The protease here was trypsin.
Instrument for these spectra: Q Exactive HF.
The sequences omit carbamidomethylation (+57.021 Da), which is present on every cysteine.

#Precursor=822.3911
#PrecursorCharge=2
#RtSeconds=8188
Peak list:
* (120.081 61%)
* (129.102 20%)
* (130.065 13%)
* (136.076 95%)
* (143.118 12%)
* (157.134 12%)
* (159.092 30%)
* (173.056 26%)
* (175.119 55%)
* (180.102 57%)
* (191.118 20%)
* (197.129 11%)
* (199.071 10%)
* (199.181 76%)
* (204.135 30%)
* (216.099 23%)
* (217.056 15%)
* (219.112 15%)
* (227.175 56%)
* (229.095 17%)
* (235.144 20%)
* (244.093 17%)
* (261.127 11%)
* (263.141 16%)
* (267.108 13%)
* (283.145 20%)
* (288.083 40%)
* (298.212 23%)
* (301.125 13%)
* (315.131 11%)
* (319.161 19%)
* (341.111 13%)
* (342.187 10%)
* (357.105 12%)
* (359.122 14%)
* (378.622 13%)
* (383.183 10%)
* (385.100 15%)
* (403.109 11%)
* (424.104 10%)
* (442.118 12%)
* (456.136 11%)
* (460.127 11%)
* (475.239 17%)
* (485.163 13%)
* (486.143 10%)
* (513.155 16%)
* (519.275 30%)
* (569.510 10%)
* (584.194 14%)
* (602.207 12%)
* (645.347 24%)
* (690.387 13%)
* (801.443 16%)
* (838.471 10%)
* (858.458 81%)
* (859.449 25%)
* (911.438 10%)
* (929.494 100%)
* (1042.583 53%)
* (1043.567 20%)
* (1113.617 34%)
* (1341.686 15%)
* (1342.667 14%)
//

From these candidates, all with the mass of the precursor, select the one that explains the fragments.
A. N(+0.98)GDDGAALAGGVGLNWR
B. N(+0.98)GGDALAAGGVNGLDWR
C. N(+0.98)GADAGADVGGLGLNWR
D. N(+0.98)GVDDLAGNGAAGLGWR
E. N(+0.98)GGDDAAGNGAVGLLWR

Option A, N(+0.98)GDDGAALAGGVGLNWR.

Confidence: 99%
What each peak is: 929.49 y_9; 858.46 y_8; 175.12 y_1; 1042.58 y_10; 288.08 b_3; 1113.62 y_11; 159.09 imm W; 173.06 b_2; 645.35 y_5; 244.09 DGA internal; 475.24 y_3; 513.16 b_6-H2O; 801.44 y_7; 385.10 b_4-H2O; 359.12 DDGA internal; 584.19 b_7-H2O; 602.21 b_7; 442.12 b_5-H2O; 403.11 b_4; 460.13 b_5; 315.13 DGAA internal